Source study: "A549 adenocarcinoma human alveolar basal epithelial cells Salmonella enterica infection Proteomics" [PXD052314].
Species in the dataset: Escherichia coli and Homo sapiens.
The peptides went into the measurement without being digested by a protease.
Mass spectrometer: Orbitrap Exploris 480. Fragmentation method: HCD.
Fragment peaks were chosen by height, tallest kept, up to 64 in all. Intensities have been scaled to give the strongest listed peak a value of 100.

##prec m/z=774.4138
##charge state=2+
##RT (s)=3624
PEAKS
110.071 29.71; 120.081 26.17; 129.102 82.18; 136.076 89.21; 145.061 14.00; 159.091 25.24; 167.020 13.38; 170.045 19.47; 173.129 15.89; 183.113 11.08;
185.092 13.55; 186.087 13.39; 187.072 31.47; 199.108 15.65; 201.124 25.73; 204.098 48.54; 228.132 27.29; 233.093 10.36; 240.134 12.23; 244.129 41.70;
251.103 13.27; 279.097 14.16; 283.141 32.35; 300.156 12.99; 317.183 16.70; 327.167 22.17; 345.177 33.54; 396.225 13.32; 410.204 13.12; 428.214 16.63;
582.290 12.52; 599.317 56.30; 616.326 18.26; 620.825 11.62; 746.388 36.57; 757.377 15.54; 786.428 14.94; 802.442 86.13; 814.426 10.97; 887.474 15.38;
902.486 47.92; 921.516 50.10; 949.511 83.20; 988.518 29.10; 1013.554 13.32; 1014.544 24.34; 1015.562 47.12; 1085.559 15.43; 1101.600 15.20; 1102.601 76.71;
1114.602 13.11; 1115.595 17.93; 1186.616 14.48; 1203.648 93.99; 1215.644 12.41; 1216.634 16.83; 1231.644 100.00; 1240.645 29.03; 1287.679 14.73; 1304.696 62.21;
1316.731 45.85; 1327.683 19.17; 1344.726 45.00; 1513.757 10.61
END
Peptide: SGVTTSLRFPGQLNA
Confidence: 99%
Precursor mass error: +1.7 ppm
Bonds covered: 10 of 14
Explained peaks: 1231.644: b12; 1203.648: y11; 802.442: b8; 949.511: b9; 1102.601: y10; 1304.696: y12; 599.317: y6; 921.516: a9; 204.098: y2; 902.486: y8; 1015.562: y9; 1316.731: a13; 1344.726: b13; 244.129: b3; 746.388: y7; 345.177: b4; 283.141: int PGQ; 187.072: y2-NH3; 228.132: int LN; 120.081: F immonium; 201.124: int VT; 327.167: b4-H2O; 616.326: b12++; 317.183: y3; 428.214: b5-H2O; 173.129: int VT-CO; 1287.679: y12-NH3; 1186.616: y11-NH3; 145.061: b2; 186.087: y2-H2O; 396.225: int PGQL; 300.156: y3-NH3; 582.290: y6-NH3; 183.113: int VT-H2O